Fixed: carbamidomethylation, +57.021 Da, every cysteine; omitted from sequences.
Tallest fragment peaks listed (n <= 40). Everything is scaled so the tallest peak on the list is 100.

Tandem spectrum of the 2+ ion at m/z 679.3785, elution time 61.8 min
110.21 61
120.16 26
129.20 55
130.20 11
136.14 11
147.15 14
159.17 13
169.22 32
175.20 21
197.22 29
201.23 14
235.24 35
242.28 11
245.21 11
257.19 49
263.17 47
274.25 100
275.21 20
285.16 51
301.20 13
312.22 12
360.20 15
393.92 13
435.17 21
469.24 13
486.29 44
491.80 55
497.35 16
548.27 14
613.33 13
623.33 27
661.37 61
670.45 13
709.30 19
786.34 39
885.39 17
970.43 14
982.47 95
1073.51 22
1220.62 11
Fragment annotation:
y1	147.15
y9	1073.51
y10	1220.62
b2	285.16
b5	613.33
b8	970.43
y1-H2O	129.20
b6-NH3	709.30
a2	257.19
p-H2O²⁺	670.45
imm(F)	120.16
First choice: HFTNLLDELKK, near certain, 99%
PTMs: none
Error: +1.7 ppm
Source protein: Uncharacterized protein (SPN3US_0022, G5DEB5)
Location: 62-72
Taxon: Salmonella phage
Precursor neutral mass: 1356.742 Da
Order not fixed by the main ion series: T3-L5, L6-E8, L9-K10

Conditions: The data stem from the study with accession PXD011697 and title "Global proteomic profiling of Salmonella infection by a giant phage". Species of origin: Salmonella phage SPN3US. Sample details: material: cells; medium: M9CA medium with glucose. Peptides were produced with trypsin as the protease. The mass spectrometer was Orbitrap Fusion Lumos. Fragment masses are of low resolution, good to about 0.5 m/z.